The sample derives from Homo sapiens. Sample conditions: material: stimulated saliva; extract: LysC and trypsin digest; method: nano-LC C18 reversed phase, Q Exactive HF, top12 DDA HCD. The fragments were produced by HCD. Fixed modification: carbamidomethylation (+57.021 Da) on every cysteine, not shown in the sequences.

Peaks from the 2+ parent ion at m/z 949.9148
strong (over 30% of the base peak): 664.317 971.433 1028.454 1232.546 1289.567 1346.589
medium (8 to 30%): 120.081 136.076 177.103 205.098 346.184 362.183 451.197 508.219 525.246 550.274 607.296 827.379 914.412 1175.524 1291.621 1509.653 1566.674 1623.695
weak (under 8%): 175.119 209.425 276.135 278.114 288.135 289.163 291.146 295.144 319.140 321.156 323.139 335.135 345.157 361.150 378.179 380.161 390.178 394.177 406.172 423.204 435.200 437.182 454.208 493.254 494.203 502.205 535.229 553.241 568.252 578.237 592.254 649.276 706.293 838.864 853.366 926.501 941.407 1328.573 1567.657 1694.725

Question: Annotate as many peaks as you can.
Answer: y1+ at 175.119; y3+ at 289.163; y4+ at 346.184; y5+ at 493.254; y6+ at 550.274; y7+ at 607.296; y8+ at 664.317; y9+ at 827.379; y10+ at 914.412; y11+ at 971.433; y12+ at 1028.454; y13+ at 1175.524; y14+ at 1232.546; y15+ at 1289.567; y16+ at 1346.589; y17+ at 1509.653; y18+ at 1566.674; y19+ at 1623.695; y20+ at 1694.725; b2+ at 205.098; b3+ at 276.135; b5+ at 390.178; b6+ at 553.241; y16-H2O+ at 1328.573; y20-H2O++ at 838.864; b6-H2O+ at 535.229; b7-H2O+ at 592.254; b8-H2O+ at 649.276; b9-H2O+ at 706.293; b10-H2O+ at 853.366; a2+ at 177.103; a5+ at 362.183; a6+ at 525.246; parent-NH3++ at 941.407; internal GGY at 278.114; internal GGGF at 319.140; internal GGYG at 335.135; imm. F at 120.081; imm. Y at 136.076

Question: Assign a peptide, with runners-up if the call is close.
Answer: GFAGGYGGGFGGSYGGGFGGGR - high